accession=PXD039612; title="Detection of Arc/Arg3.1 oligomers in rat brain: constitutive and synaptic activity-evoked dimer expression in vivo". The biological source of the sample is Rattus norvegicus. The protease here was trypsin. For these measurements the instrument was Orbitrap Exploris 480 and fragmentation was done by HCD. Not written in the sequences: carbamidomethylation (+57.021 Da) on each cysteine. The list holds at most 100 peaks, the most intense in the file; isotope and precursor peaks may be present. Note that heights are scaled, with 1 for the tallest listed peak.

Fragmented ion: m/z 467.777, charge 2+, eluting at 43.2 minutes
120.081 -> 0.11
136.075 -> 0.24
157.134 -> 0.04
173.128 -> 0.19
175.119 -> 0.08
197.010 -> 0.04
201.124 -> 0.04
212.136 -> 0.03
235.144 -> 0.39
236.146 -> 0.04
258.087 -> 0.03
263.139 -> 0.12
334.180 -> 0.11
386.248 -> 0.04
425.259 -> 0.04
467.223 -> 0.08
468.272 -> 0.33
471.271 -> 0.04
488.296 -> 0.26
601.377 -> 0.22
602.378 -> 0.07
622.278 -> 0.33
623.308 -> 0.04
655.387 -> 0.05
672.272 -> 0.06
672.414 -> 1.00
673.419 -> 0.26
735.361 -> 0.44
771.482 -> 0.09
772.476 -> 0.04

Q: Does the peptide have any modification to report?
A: No modification to report.

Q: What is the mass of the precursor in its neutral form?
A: It is 933.539 Da, since (m/z − 1.00728) × 2 gives that value.

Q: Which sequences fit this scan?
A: YVAIGQKR
Posterior probability: 0.99

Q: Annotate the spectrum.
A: y6 = 672.414; a2 = 235.144; y4 = 488.296; y6 iso1 = 673.419; imm(Y) = 136.075; y5 = 601.377; b2 = 263.139; b3 = 334.180; y7 = 771.482; y1 = 175.119; y5 iso1 = 602.378; y6-NH3 = 655.387; y4-NH3 = 471.271; y7++ = 386.248; a2 iso1 = 236.146

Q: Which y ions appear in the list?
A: y1, y4, y5, y6 and y7.

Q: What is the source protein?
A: ATP synthase F(1) complex subunit alpha, mitochondrial (Atp5f1a, P15999), residues 246 to 253 (not unique: other genes encoding it, 1).

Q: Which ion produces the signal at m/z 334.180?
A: m/z 334.180, ion b3, the first 3 residues (YVA), charge 1+.

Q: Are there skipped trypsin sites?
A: Number missed: 1, directly after K7.